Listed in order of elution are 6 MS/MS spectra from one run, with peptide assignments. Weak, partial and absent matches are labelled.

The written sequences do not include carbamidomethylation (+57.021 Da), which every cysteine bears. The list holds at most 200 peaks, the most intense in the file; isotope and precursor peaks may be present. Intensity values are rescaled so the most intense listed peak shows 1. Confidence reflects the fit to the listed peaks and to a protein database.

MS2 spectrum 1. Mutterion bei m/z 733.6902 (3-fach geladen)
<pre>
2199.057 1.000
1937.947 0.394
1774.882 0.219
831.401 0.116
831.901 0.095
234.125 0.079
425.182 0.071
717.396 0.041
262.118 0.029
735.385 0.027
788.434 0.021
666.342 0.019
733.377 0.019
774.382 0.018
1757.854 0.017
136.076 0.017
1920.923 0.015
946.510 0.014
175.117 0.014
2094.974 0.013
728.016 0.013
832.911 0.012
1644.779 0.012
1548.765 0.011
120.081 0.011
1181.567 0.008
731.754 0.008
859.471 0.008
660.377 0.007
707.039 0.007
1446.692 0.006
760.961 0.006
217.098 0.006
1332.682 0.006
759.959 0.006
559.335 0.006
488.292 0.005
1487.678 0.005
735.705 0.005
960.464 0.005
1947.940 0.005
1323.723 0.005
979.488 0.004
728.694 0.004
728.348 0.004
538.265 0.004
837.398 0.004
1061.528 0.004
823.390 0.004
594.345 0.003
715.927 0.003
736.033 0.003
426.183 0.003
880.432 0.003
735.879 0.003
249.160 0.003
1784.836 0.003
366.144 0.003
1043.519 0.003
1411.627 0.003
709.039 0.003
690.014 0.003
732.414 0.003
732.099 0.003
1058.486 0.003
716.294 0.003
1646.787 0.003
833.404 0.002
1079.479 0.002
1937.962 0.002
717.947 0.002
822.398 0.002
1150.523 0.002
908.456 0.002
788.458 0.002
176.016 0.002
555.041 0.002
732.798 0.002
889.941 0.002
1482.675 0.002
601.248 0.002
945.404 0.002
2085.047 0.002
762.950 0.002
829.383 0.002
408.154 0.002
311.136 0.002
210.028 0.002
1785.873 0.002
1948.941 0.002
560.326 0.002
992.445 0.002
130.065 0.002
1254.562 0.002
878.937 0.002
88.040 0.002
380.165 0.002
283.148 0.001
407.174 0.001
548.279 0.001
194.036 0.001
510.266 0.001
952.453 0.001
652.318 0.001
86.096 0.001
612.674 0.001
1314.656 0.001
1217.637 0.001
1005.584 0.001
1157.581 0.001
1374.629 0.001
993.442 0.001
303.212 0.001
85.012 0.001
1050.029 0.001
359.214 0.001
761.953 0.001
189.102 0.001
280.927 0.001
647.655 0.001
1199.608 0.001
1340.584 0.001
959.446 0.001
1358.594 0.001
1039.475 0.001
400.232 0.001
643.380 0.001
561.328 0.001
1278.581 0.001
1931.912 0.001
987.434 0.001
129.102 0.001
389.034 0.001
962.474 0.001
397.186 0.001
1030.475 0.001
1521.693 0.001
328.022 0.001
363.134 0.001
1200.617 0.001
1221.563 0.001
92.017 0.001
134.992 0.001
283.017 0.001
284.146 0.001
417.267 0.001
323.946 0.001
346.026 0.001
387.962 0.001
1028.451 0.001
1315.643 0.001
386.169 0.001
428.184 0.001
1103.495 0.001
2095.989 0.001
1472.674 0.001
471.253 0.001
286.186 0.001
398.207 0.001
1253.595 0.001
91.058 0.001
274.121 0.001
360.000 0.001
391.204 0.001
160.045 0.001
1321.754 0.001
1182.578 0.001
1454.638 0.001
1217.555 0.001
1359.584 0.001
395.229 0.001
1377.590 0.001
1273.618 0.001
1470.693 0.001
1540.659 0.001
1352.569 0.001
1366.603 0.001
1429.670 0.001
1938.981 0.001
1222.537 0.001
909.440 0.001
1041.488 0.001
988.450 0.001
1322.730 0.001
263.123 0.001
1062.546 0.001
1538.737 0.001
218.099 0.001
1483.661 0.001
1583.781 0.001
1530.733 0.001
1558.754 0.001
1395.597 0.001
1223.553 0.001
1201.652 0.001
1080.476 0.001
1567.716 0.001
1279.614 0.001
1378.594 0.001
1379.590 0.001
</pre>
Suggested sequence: NFYINTDNRDSAAGTAANKR
Reliability: 90%
Precursor mass error: +1.1 ppm; Precursor neutral mass: 2198.049 Da; Stretches of unproven order: N1-F2, A17-N18
Peak identities:
86.096: immonium L/I
88.040: immonium D
120.081: immonium F
136.076: immonium Y
175.117: y1
234.125: a2
262.118: b2
263.123: b2 13C
286.186: y2-NH3
303.212: y2
311.136: int(FY)
397.186: a3
400.232: y3-NH3
407.174: b3-H2O
408.154: b3-NH3
425.182: b3
426.183: b3 13C
488.292: y4
538.265: b4
559.335: y5
652.318: b5
660.377: y6
666.342: y13 2+
717.396: y7
728.016: parent-NH3 3+
728.348: parent-NH3 3+ 13C
774.382: y15 2+
788.434: y8
822.398: y16-H2O 2+
831.401: y16 2+
831.901: y16 2+ 13C
859.471: y9
878.937: y17-H2O 2+
946.510: y10
960.464: y18-H2O 2+
1043.519: y11-H2O
1061.528: y11
1199.608: y12-H2O
1200.617: y12-H2O 13C
1217.637: y12
1314.656: y13-NH3
1340.584: b11
1411.627: b12
1429.670: y14-NH3
1446.692: y14
1482.675: b13
1521.693: b14-H2O
1530.733: y15-NH3
1644.779: y16-NH3
1757.854: y17-NH3
1774.882: y17
1920.923: y18-NH3
1937.947: y18
2199.057: parent

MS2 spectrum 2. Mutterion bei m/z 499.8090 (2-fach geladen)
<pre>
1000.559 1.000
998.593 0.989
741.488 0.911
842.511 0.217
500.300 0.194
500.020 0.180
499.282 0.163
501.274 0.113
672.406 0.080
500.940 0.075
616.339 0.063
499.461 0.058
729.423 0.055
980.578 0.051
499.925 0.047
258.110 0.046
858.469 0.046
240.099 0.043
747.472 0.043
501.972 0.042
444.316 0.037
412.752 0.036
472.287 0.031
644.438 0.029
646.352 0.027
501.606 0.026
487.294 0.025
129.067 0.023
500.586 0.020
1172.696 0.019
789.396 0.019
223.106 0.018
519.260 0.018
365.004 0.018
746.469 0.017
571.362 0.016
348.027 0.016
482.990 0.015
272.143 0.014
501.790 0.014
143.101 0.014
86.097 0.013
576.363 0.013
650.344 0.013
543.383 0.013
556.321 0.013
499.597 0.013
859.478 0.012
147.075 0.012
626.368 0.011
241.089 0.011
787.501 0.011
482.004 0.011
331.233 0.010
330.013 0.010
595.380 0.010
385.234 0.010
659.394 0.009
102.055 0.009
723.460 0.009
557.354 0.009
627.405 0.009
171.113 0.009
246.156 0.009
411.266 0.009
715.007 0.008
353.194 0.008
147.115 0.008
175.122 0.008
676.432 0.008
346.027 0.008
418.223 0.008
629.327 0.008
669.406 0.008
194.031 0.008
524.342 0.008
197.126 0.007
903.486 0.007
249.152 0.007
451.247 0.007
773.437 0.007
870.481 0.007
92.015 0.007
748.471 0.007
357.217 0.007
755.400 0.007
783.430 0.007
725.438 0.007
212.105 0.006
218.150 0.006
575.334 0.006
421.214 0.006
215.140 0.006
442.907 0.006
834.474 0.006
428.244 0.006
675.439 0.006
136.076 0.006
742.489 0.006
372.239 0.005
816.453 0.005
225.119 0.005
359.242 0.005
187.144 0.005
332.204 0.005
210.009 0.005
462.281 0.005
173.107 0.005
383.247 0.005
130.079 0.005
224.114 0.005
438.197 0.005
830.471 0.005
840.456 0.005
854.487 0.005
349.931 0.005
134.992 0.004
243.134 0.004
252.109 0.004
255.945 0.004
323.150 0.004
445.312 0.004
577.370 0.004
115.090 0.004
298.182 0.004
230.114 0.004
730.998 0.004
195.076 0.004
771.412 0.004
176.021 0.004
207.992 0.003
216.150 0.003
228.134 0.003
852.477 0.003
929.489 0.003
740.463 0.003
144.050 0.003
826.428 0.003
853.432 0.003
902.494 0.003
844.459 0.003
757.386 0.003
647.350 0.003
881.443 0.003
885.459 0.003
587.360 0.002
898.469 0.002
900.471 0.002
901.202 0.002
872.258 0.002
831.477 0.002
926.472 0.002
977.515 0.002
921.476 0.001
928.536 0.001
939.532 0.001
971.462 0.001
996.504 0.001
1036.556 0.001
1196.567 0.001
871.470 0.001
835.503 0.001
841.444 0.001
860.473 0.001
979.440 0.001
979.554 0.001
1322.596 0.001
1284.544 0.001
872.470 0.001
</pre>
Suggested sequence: RLLEQLAR
Reliability: 45%
Also possible: RLLELAQR, probability 40%
Another sequence also explains some of the peaks.
Precursor neutral mass: 997.603 Da
Peak identities, assuming the first:
86.097: immonium L/I
102.055: immonium E
246.156: y2
359.242: y3
412.752: b7 2+
487.294: y4
616.339: y5
729.423: y6
842.511: y7

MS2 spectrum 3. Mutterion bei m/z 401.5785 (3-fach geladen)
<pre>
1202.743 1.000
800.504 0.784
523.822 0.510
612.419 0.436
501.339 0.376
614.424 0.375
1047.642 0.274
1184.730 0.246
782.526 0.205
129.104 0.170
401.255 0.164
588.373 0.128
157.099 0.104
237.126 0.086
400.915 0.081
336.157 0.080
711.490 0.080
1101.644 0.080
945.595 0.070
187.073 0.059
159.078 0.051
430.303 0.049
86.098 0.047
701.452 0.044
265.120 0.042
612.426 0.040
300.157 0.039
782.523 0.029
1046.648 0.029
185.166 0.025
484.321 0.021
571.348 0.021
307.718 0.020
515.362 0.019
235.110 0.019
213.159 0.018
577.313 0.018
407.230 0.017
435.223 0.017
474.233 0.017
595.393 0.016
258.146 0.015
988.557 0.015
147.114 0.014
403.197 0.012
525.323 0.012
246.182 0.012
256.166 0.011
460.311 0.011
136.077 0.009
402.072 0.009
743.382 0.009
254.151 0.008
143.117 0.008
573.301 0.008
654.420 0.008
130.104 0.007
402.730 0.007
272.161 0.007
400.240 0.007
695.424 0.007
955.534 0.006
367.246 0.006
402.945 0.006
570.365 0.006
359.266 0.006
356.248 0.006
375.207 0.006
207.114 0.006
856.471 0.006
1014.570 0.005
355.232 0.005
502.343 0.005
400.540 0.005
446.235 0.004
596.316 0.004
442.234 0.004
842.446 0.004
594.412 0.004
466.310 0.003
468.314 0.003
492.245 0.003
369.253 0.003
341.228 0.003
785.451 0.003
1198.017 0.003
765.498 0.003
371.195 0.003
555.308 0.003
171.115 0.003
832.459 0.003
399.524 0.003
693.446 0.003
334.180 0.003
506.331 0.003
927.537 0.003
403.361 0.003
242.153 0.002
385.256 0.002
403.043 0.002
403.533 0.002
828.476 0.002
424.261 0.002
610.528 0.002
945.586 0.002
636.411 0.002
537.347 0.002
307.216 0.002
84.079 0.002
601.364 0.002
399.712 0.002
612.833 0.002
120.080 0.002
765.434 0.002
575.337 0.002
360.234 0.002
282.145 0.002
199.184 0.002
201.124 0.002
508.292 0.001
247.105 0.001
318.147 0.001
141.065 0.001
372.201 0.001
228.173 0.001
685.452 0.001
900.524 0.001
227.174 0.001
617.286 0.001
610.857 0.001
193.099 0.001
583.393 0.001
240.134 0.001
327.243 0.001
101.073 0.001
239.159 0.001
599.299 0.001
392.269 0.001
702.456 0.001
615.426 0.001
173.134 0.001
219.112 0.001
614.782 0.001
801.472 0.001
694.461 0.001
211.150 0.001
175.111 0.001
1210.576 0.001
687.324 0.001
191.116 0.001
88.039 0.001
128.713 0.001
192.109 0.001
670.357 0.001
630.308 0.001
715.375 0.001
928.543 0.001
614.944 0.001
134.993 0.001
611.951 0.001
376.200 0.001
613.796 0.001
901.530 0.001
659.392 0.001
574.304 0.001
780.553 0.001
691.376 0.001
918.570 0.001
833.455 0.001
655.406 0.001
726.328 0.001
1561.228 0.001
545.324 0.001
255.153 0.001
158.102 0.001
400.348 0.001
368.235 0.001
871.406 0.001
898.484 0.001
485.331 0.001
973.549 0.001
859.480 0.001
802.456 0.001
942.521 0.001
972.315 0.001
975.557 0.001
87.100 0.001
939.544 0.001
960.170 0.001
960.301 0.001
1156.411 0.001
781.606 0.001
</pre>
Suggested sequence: GVTYAVPLRVK
Reliability: 99%
Precursor mass error: -3.8 ppm; Species: Pseudomonas fluorescens; Precursor neutral mass: 1201.714 Da; Stretches of unproven order: G1-V2, L8-R9
Peak identities:
86.098: immonium L/I
87.100: immonium L/I 13C
129.104: a2
136.077: immonium Y
147.114: y1
157.099: b2
158.102: b2 13C
228.173: y2-H2O
240.134: b3-H2O
246.182: y2
258.146: b3
318.147: int(TYA-H2O)
334.180: int(YAV)
336.157: int(TYA)
356.248: y6 2+
367.246: int(PLR)
385.256: y3-NH3
403.197: b4-H2O
435.223: int(VTYA)
474.233: b5-H2O
492.245: b5
515.362: y4
523.822: y9 2+
573.301: b6-H2O
574.304: b6-H2O 13C
595.393: y5-NH3
612.419: y5
670.357: b7-H2O
694.461: y6-NH3
711.490: y6
765.498: y7-NH3
782.526: y7
939.544: b9-H2O
945.595: y8
1046.648: y9
Probable second peptide in the scan: DAIAALVK, charge 2, m/z 400.75; its peaks: b2 187.073, b3 300.157, y3 359.266, b4 371.195, y4 430.303, b5 442.234, y5 501.339, y6 614.424

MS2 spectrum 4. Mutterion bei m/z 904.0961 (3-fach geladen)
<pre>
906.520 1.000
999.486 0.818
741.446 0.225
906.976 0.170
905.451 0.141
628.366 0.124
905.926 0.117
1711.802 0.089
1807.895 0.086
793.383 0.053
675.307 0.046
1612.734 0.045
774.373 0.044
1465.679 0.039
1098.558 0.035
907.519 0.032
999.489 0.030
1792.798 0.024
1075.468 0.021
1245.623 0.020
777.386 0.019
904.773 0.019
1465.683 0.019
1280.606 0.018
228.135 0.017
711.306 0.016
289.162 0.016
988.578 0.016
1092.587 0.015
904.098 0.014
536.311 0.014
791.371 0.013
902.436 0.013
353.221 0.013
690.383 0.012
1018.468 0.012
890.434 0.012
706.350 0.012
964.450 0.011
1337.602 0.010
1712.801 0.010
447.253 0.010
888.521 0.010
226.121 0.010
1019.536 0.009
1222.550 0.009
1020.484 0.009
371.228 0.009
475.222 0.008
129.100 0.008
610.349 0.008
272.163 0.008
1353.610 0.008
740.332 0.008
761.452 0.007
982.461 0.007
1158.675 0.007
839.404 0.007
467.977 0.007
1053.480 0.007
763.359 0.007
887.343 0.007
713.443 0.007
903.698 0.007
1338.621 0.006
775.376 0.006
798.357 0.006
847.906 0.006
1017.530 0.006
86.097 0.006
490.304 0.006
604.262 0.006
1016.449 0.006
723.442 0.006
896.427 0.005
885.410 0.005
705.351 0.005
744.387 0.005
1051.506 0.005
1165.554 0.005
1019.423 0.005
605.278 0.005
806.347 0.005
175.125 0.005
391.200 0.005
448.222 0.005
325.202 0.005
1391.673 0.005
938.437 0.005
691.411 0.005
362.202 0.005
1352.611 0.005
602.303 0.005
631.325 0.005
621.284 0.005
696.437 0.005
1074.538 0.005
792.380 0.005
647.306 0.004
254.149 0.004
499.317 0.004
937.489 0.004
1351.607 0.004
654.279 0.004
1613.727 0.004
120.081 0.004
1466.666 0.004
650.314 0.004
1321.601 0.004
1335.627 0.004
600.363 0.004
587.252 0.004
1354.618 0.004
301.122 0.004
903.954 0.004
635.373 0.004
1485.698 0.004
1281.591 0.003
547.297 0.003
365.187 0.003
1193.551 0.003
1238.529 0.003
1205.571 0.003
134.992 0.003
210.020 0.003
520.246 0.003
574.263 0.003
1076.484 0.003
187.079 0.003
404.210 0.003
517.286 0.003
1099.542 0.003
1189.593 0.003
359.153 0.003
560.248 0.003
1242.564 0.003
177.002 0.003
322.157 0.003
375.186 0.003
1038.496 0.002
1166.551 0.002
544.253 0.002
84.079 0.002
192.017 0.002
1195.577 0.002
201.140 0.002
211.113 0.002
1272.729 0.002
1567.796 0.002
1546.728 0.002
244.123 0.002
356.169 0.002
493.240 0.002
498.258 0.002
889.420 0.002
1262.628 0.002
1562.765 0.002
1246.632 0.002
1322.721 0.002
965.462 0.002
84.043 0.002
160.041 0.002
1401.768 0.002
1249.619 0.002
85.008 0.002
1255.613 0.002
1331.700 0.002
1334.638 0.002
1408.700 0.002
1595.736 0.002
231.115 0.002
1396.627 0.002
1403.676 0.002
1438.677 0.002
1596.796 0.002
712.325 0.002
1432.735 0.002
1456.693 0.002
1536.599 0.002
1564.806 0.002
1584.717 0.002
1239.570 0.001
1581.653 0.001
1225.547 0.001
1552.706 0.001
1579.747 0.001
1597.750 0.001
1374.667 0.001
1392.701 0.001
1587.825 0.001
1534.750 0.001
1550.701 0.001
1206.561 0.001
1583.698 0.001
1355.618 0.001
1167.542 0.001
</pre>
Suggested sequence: LNYPDHPSLQDGQFVPQVAEADNR
Reliability: 90%
Precursor mass error: -4.4 ppm; Precursor neutral mass: 2709.266 Da; Stretches of unproven order: L1-N2, P4-H6, P7-Q10, A21-D22, N23-R24
Peak identities:
86.097: immonium L/I
120.081: immonium F
228.135: b2
289.162: y2
391.200: b3
475.222: y4
587.252: y5-NH3
604.262: y5
675.307: y6
740.332: b6
774.373: y7
775.376: y7 13C
798.357: b14-NH3 2+
847.906: b15-NH3 2+
885.410: y8-NH3
896.427: b16-NH3 2+
902.436: y8
904.098: parent 3+
982.461: y9-NH3
999.486: y9
1020.484: b9-NH3
1098.558: y10
1165.554: b10
1166.551: b10 13C
1245.623: y11
1246.632: y11 13C
1280.606: b11
1337.602: b12
1465.679: b13
1595.736: b14-NH3
1612.734: b14
1613.727: b14 13C
1711.802: b15
1712.801: b15 13C

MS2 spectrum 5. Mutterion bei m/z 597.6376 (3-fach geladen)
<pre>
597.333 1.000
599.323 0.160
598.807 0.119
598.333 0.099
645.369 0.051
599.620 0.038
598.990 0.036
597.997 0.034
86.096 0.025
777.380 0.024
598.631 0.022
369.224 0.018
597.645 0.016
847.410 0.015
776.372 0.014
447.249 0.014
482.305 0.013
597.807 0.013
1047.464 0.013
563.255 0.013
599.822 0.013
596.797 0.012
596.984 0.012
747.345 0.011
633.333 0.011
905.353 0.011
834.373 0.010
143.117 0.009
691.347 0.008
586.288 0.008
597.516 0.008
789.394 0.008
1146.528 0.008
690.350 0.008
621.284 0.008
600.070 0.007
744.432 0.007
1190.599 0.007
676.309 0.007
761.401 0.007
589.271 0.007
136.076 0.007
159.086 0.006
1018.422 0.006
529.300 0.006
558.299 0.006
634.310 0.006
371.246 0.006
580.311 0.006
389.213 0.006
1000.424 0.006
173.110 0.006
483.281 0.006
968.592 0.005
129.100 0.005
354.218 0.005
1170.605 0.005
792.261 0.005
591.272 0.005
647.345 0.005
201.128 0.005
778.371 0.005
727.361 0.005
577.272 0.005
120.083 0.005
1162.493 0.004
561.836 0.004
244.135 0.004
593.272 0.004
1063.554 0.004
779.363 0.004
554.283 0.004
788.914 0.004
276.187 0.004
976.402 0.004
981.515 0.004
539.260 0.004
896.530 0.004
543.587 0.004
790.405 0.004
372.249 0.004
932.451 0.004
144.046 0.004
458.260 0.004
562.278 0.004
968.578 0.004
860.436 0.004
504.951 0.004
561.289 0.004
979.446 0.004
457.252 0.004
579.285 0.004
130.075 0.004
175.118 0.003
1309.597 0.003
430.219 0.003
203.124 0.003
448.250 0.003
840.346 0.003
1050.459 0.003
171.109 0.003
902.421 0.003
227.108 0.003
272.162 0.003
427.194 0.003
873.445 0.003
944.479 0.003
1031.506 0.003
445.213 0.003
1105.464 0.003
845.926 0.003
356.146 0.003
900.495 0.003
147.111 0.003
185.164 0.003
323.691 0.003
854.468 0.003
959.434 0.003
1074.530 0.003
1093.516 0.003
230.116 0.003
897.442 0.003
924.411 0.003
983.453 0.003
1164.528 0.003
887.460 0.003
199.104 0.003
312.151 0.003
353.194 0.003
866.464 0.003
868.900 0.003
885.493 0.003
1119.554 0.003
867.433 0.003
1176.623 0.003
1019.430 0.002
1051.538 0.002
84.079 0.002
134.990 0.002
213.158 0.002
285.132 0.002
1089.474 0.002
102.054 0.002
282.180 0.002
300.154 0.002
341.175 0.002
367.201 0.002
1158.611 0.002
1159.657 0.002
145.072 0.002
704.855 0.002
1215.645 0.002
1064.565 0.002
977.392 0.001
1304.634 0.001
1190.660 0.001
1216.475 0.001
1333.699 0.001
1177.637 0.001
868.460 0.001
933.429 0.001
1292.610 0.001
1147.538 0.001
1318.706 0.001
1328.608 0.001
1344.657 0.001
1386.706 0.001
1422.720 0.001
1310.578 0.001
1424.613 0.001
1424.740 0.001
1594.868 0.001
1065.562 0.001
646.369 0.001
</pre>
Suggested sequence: DTLQYPEEAVYLPPR
Reliability: 90%
Precursor mass error: +1.3 ppm; Species: Pseudomonas fluorescens; Precursor neutral mass: 1789.891 Da; Stretches of unproven order: D1-Y5, P6-E8
Peak identities:
86.096: immonium L/I
102.054: immonium E
136.076: immonium Y
175.118: y1
312.151: b3-H2O
369.224: y3
482.305: y4
621.284: b5
645.369: y5
646.369: y5 13C
744.432: y6
976.402: b8
1047.464: b9
1146.528: b10
1147.538: b10 13C
1170.605: y10
1309.597: b11

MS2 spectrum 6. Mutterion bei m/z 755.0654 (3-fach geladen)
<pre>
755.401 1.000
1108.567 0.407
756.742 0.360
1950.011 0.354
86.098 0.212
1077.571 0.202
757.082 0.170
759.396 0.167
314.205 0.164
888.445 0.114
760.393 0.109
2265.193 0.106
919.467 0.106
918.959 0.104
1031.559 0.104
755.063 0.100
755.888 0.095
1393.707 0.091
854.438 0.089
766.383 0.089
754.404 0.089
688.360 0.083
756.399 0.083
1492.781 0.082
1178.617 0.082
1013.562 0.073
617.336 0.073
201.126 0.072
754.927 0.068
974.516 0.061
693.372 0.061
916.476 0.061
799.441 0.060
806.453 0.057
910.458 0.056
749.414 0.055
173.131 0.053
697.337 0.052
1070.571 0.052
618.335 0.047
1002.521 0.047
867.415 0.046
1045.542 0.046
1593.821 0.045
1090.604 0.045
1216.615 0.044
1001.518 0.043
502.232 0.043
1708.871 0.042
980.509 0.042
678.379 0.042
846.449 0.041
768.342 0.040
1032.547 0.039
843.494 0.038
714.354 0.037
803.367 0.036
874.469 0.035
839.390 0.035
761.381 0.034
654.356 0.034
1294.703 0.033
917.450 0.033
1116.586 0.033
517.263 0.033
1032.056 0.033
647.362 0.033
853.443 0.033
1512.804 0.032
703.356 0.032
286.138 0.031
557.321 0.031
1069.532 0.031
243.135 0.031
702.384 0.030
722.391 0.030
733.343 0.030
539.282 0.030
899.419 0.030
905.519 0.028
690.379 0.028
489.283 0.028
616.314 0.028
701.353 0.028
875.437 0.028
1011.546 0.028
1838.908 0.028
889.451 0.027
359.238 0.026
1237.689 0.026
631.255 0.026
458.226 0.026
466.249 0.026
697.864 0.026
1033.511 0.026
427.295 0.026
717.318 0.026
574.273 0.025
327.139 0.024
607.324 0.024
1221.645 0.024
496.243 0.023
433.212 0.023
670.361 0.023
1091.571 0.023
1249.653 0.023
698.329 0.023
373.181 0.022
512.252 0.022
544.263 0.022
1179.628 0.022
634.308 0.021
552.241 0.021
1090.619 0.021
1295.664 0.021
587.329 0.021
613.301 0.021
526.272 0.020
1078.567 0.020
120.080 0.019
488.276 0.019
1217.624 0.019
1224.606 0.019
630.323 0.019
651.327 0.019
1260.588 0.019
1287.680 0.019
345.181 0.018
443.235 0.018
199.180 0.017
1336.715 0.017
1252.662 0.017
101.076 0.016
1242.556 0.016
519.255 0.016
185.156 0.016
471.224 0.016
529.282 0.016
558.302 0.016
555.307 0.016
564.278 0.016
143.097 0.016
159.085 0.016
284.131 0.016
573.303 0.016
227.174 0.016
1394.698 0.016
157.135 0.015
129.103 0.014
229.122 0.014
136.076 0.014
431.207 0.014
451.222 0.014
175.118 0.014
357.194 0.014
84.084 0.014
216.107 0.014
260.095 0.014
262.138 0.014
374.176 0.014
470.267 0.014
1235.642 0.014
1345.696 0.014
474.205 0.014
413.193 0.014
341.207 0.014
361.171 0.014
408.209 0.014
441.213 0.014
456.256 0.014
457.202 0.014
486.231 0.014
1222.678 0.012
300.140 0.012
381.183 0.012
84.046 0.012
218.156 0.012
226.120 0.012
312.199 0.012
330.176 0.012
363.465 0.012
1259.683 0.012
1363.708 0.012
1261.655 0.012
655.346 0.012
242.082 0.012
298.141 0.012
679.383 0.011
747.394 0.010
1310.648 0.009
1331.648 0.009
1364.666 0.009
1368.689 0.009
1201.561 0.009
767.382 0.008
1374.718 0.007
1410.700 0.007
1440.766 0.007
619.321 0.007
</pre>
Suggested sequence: SLILENTVGDIPHLSQELER
Reliability: 99%
Precursor mass error: -4.9 ppm; Precursor neutral mass: 2262.174 Da; Stretches of unproven order: S1-L2, G9-D10, S15-L18
Peak identities:
86.098: immonium L/I
173.131: a2
175.118: y1
201.126: b2
286.138: int(GDI)
314.205: b3
427.295: b4
458.226: int(LENT)
688.360: y12-H2O 2+
761.381: y6
854.438: y15 2+
874.469: y7
910.458: y16-NH3 2+
918.959: y16 2+
919.467: y16 2+ 13C
980.509: b18 2+
1091.571: y9-NH3
1108.567: y9
1221.645: y10
1235.642: b12-NH3
1252.662: b12
1393.707: y12
1492.781: y13
1593.821: y14
1950.011: y17

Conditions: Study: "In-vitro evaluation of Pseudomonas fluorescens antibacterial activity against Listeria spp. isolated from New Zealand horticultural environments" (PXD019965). The specimen is from Pseudomonas fluorescens. Experimental condition: material: cells; medium: BHI broth; time: 24 h growth; extract: whole-cell lysate, tryptic digest. Digested with trypsin. Acquisition was done on TripleTOF 6600.